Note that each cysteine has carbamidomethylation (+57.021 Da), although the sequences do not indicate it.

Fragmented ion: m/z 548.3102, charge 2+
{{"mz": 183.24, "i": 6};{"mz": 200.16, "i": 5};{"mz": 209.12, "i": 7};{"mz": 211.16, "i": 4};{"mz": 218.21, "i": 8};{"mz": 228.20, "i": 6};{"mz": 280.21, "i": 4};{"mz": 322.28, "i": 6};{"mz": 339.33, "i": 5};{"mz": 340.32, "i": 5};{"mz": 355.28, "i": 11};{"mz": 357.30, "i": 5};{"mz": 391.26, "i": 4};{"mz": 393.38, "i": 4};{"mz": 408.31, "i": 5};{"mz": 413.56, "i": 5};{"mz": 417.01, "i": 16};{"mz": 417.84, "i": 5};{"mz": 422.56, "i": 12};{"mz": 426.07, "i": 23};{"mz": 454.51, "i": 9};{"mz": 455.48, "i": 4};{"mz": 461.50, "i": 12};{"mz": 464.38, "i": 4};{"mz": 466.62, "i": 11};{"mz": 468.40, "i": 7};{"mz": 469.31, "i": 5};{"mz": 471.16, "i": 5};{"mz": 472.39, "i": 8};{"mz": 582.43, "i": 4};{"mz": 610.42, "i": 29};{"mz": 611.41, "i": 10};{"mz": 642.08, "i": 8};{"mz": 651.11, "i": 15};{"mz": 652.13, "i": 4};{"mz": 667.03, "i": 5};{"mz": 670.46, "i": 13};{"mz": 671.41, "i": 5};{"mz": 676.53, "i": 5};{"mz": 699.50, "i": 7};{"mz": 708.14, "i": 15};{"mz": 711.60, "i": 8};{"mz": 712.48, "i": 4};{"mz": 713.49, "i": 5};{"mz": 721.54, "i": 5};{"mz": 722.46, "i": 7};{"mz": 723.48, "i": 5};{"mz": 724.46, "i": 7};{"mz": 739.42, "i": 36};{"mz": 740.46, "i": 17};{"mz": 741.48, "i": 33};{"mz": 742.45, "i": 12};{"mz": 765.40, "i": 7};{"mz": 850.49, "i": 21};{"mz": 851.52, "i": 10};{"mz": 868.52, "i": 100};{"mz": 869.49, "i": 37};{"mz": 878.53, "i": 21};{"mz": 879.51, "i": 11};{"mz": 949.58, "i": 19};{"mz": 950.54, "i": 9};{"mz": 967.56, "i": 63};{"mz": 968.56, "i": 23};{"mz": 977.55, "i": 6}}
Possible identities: {"KVEEAIAHAK": "99%"}
Mods: none; Share of listed intensity explained: 66%; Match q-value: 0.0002; Species: Bdellovibrio bacteriovorus; Neutral mass: 1094.606 Da
Peak labels: 211.16 b(2)-NH3, 218.21 y(2), 228.20 b(2), 339.33 b(3)-H2O, 355.28 y(3), 357.30 b(3), 408.31 y(4)-H2O, 468.40 b(4)-H2O, 610.42 y(6), 611.41 y(6)+i, 670.46 b(6), 671.41 b(6)+i, 713.49 a(7), 721.54 y(7)-H2O, 722.46 y(7)-NH3, 724.46 b(7)-NH3, 739.42 y(7), 740.46 y(7)+i, 741.48 b(7), 742.45 b(7)+i, 850.49 y(8)-H2O or a(8), 868.52 y(8), 869.49 y(8)+i, 878.53 b(8), 879.51 b(8)+i, 949.58 b(9), 967.56 y(9), 968.56 y(9)+i

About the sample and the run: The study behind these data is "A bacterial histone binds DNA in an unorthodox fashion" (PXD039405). Experimental condition: organism: Bdellovibrio bacteriovorus; material: cells; extract: sucrose gradient top fraction (soluble cytosolic proteins); method: LTQ Orbitrap Velos, CID, 120 min stepped gradient. Digestion enzyme: trypsin. These are CID spectra. Expect fragment mass errors of up to 0.5 m/z.